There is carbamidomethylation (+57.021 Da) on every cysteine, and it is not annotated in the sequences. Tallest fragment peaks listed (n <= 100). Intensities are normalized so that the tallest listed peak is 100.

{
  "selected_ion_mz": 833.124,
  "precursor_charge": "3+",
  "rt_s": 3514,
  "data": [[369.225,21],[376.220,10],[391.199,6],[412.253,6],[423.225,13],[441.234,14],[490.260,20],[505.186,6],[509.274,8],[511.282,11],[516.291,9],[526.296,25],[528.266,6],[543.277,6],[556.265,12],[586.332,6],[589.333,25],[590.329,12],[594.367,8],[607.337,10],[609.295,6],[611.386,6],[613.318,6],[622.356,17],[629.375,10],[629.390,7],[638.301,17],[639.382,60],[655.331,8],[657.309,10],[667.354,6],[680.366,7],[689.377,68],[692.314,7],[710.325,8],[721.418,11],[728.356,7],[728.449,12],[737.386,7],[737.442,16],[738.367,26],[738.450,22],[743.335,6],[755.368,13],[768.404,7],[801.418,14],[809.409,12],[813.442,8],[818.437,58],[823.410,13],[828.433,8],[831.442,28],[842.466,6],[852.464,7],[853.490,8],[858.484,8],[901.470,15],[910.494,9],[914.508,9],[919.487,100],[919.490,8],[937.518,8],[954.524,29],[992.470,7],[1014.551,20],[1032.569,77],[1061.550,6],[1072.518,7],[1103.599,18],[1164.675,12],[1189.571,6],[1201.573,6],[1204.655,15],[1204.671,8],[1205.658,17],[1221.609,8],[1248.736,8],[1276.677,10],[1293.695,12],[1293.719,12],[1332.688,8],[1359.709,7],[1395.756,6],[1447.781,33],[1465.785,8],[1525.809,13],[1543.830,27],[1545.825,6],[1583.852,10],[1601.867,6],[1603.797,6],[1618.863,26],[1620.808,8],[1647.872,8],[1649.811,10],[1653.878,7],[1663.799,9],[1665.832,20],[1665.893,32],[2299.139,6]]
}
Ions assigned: y4 at 376.22 | y5 at 490.26 | y6 at 589.33 | y8 at 818.44 | y9 at 919.49 | y10 at 1032.57 | y11 at 1103.60 | y12 at 1204.66 | y13(2+) at 667.35 | y15 at 1543.83 | b4 at 412.25 | b5 at 526.30 | b6 at 639.38 | b7 at 738.45 | b8 at 853.49 | b9 at 954.52 | b11 at 1164.68 | b12 at 1293.70 | b14 at 1465.79 | y8-17 at 801.42 | y9-18 at 901.47 | y10-18 at 1014.55 | y15-18 at 1525.81 | b5-17 at 509.27 | b6-17 at 622.36 | b7-17 at 721.42 | b12-17 at 1276.68 | b14-18 at 1447.78 | a6 at 611.39 | TPLE internal at 441.23 | y12 13C at 1205.66
Peptide candidates: {"LINANIVDTPLETAITQTVNGTAK": "99%"}
Modifications: none
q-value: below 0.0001
Source protein: RHS repeat protein (D1632_15390, A0A3M7L862)
Location: 817-840
Protein's organism: Chryseobacterium nematophagum
Precursor neutral mass: 2496.350 Da

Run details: The sample comes from Chryseobacterium nematophagum. Overnight culture supernatants were filtered and proteins precipitated with TCA, then digested with trypsin by FASP. Peptides were run by nanoLC on a C18 Aurora column coupled to a timsTOF HT in DDA-PASEF mode. Experimental condition: material: culture supernatant (secreted proteins); time: overnight culture; extract: TCA precipitation. Cleaved with trypsin. The mass spectrometer used for acquisition was timsTOF HT.